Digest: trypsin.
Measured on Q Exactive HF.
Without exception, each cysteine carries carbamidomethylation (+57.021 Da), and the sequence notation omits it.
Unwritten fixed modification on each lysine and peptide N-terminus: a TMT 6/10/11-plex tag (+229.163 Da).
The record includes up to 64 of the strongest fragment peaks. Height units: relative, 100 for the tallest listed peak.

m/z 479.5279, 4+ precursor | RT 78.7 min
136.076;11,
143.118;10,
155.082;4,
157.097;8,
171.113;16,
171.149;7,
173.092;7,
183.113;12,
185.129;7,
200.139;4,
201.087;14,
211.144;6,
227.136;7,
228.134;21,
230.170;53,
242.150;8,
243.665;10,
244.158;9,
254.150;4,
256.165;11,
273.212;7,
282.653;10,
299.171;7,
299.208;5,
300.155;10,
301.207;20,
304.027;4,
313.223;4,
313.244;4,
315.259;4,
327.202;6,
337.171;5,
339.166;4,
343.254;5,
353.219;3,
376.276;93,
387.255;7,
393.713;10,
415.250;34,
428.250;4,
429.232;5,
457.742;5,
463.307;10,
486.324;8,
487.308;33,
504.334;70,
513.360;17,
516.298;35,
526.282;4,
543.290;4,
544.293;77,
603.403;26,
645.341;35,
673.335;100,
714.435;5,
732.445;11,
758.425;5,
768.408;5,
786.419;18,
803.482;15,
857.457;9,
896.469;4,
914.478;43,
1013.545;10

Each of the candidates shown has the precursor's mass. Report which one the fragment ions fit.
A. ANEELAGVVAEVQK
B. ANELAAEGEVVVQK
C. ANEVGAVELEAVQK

ANEELAGVVAEVQK, candidate A. Ion matches (b and y): 13 for A, 6 for B and 7 for C.

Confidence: near certain, 99%
Explained peaks: 143.118 int VA-CO; 157.097 int GV; 171.113 int VA; 173.092 int AE-CO; 185.129 int LA; 200.139 int VQ-CO; 201.087 int AE; 228.134 int VQ; 230.170 intact tag; 242.150 int LAG; 244.158 y2-NH3++; 256.165 int GVV; 273.212 a1; 300.155 int VAE; 301.207 b1; 327.202 int AGVV; 376.276 y1; 387.255 a2; 415.250 b2; 486.324 y2-H2O; 487.308 y2-NH3; 504.334 y2; 516.298 a3; 526.282 b3-H2O; 544.293 b3; 603.403 y3; 645.341 a4; 673.335 b4; 714.435 y4-H2O; 732.445 y4; 758.425 a5; 768.408 b5-H2O; 786.419 b5; 803.482 y5; 857.457 b6; 896.469 b7-H2O; 914.478 b7; 1013.545 b8